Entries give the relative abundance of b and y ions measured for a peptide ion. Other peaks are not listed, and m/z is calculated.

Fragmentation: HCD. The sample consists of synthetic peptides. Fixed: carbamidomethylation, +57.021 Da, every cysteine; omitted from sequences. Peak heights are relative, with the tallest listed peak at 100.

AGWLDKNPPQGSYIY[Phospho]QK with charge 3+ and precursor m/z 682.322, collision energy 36
129.066/14 "b2"
147.113/38 "y1"
275.171/14 "y2"
315.145/64 "b3"
316.146/5 "y4 2+"
428.229/5 "b4"
518.201/100 "y3"
543.256/7 "b5"
582.260/24 "y9 2+"
630.787/87 "y10 2+"
631.285/73 "y4"
671.351/7 "b6"
785.394/76 "b7"
794.348/20 "y5"
881.380/14 "y6"
938.402/56 "y7"
1163.513/42 "y9"
1260.566/41 "y10"

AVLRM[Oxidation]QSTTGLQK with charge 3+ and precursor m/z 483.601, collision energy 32
147.113/18 "y1"
171.113/40 "b2"
273.666/1 "y5 2+"
275.171/10 "y2"
284.197/1 "b3"
358.200/2 "b6 2+"
388.255/4 "y3"
401.716/3 "b7 2+"
440.298/3 "b4"
445.277/15 "y4"
546.325/26 "y5"
583.303/16 "y10 2+"
587.333/5 "b5"
639.845/100 "y11 2+"
647.372/23 "y6"
689.380/10 "y12 2+"
715.392/9 "b6"
734.404/10 "y7"
802.424/3 "b7"
1004.519/8 "b9"
1061.541/1 "b10"

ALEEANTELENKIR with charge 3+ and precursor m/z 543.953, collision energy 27
175.119/3 "y1"
185.128/30 "b2"
288.203/2 "y2"
314.171/3 "b3"
386.737/2 "y6 2+"
451.259/1 "y7 2+"
501.783/4 "y8 2+"
530.341/2 "y4"
558.804/9 "y9 2+"
594.323/22 "y10 2+"
658.844/34 "y11 2+"
723.365/100 "y12 2+"
772.468/3 "y6"
779.907/4 "y13 2+"
901.510/2 "y7"
1002.558/1 "y8"

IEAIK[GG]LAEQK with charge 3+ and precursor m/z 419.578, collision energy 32
147.113/25 "y1"
243.134/79 "b2"
275.171/39 "y2"
314.171/56 "b3"
404.214/21 "y3"
415.740/13 "y6 2+"
427.261/32 "b7 2+"
472.282/9 "y7 2+"
475.251/98 "y4"
572.322/2 "y9 2+"
588.335/100 "y5"
669.393/7 "b5"
830.473/41 "y6"
943.557/7 "y7"

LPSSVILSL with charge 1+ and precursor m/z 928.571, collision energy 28
211.144/4 "b2"
219.134/3 "y2"
298.176/4 "b3"
332.218/2 "y3"
385.208/10 "b4"
445.302/2 "y4"
484.277/93 "b5"
597.361/100 "b6"
710.445/31 "b7"
797.477/8 "b8"
815.487/5 "y8"

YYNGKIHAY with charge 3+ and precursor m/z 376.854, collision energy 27
182.081/100 "y1"
253.118/41 "y2"
327.134/11 "b2"
344.692/16 "y6 2+"
370.192/11 "b6 2+"
390.177/58 "y3"
401.714/75 "y7 2+"
474.240/10 "b8 2+"
483.246/100 "y8 2+"
503.261/34 "y4"
631.356/11 "y5"
688.378/94 "y6"
802.421/70 "y7"

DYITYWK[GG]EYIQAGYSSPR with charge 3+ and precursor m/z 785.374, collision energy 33
175.119/10 "y1"
272.172/13 "y2"
279.098/74 "b2"
359.204/12 "y3"
392.182/17 "b3"
446.236/29 "y4"
493.229/15 "b4"
609.299/25 "y5"
656.293/5 "b5"
666.321/97 "y6"
737.358/100 "y7"
756.876/14 "y12 2+"
849.915/21 "y13 2+"
865.416/97 "y8"
931.447/7 "y14 2+"
978.500/43 "y9"
1141.564/41 "y10"
1213.552/7 "b8"
1270.606/44 "y11"
1512.744/13 "y12"